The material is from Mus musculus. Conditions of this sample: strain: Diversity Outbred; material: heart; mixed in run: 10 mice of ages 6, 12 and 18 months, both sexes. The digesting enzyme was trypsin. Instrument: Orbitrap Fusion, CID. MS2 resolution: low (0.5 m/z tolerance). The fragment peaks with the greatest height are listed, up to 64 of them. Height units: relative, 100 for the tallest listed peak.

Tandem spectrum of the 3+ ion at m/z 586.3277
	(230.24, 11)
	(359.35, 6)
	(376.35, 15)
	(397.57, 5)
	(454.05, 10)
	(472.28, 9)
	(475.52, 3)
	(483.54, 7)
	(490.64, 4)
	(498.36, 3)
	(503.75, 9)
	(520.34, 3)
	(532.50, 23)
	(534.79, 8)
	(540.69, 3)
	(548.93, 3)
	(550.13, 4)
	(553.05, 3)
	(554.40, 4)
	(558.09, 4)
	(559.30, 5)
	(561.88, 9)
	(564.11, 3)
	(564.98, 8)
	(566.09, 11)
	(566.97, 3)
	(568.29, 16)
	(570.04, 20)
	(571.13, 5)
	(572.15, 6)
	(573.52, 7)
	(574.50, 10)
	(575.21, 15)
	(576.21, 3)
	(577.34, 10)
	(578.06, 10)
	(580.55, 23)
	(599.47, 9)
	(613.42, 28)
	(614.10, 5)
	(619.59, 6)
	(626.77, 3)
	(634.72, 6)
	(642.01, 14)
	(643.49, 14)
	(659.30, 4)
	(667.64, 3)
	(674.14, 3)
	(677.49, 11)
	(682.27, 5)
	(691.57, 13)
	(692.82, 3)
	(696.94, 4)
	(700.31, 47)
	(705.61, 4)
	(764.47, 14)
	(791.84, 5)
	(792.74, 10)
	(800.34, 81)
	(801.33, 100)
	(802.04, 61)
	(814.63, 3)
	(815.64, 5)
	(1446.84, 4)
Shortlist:
  (+229.16)-ELFPVQMEGVK(+229.16) and a sodium ion in place of a proton (+21.982 Da), position not fixed by the fragments 0.90
Measured neutral mass: 1755.961 Da
Peaks accounted for: y1 at 376.35; y2 at 475.52; y3 at 532.50; y5 at 814.63; y8++ at 570.04; y9++ at 643.49; y10++ at 700.31; b3 at 619.59; b5 at 815.64; b8++ at 613.42; b9++ at 642.01; b10++ at 691.57; b2 or b6++ at 472.28; prec-H2O+++ at 580.55